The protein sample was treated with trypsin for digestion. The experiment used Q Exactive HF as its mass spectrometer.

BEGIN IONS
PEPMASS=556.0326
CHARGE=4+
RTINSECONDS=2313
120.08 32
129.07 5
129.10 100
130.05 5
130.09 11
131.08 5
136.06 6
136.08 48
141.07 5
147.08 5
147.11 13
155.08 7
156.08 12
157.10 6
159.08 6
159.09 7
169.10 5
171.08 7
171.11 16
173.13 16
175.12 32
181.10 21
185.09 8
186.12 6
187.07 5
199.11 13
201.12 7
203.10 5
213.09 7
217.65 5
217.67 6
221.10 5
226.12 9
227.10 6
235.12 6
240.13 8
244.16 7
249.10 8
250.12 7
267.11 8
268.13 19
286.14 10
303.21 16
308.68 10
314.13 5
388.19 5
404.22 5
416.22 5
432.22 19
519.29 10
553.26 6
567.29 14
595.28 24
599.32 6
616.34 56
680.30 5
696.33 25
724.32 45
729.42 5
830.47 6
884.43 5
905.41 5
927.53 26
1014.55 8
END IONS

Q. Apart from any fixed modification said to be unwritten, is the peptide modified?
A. Nope.

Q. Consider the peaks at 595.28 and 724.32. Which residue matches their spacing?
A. A gap of 129.04 fits glutamate (E), residue mass 129.04.

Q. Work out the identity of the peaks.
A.
ion	m/z
imm. Y	136.08
int. SP-CO	157.10
int. PT-CO	171.11
y1	175.12
int. PT-H2O	181.10
int. SP	185.09
int. PT	199.11
int. EP	227.10
int. PTS-H2O	268.13
int. PTS	286.14
y2	303.21
y5++	308.68
a4	404.22
b4	432.22
y4	519.29
a5	567.29
b5	595.28
y5-NH3	599.32
y5	616.34
b13++	696.33
b6	724.32
y6	729.42
y7	830.47
b8-NH3	905.41
y8	927.53
y9	1014.55

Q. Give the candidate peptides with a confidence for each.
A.
* RSSTYEPTSPTSPTLPSEKR, probability 0.99